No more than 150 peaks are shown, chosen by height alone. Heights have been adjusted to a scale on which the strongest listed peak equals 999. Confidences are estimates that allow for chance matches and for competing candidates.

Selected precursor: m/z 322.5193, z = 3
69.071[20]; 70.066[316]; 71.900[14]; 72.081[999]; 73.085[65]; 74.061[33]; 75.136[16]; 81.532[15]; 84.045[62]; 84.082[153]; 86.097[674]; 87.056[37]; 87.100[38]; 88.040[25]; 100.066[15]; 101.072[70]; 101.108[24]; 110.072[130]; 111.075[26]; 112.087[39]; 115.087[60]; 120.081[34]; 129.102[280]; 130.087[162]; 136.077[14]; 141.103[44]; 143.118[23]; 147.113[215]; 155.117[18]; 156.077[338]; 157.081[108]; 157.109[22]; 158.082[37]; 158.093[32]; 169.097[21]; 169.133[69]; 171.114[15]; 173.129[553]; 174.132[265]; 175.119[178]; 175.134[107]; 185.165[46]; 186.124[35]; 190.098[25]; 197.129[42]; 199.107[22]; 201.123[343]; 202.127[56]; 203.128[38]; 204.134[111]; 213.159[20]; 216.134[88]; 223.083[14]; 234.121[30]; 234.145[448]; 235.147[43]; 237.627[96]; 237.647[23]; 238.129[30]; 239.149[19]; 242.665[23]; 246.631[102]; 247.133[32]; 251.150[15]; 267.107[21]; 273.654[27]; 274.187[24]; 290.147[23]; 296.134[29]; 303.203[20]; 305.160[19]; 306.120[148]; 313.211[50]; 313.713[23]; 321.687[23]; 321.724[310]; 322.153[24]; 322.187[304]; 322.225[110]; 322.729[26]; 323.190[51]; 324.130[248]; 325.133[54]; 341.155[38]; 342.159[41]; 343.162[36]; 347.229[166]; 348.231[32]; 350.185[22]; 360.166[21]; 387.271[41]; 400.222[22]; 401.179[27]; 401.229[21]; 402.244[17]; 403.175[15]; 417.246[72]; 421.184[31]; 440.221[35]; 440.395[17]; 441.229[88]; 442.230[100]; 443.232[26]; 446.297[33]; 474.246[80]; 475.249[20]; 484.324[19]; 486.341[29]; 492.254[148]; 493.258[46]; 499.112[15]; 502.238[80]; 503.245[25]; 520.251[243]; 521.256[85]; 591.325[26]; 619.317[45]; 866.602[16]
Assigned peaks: 147.113 [y1] | 74.061 [y1^2] | 234.145 [y2] | 347.229 [y3] | 446.297 [y4] | 324.130 [b2] | 421.184 [b3] | 520.251 [b4] | 619.317 [b5] | 129.102 [y1-H2O] | 130.087 [y1-NH3] | 216.134 [y2-H2O] | 306.120 [b2-H2O] | 403.175 [b3-H2O] | 502.238 [b4-H2O] | 296.134 [a2] | 492.254 [a4] | 591.325 [a5] | 169.133 [int(PV-CO)] | 173.129 [int(IS-CO)] | 185.165 [int(VI-CO)] | 197.129 [int(PV)] | 201.123 [int(IS)] | 213.159 [int(VI)] | 70.066 [imm(P)] | 72.081 [imm(V)] | 84.045 [imm(E-H2O)] | 84.082 [imm(K-NH3)] | 86.097 [imm(L/I)] | 101.108 [imm(K)] | 110.072 [imm(H)] | 73.085 [imm(V) isotope] | 87.100 [imm(L/I) isotope] | 111.075 [imm(H) isotope] | 202.127 [int(IS) isotope] | 235.147 [y2 isotope] | 325.133 [b2 isotope] | 348.231 [y3 isotope] | 493.258 [a4 isotope] | 503.245 [b4-H2O isotope] | 521.256 [b4 isotope]
Best match: EH[Carbamidomethyl]PVVISK (prob. 0.50); alternatively [Carbamidomethyl]-EHPVVISK (prob. 0.15); alternatively E[Carbamidomethyl]HPVVISK (prob. 0.10)
Measured neutral mass: 964.536 Da

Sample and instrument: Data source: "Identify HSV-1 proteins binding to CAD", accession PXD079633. Organism: Homo sapiens. Proteins were cut into peptides with trypsin. Precursors were fragmented using HCD; instrument: Q Exactive.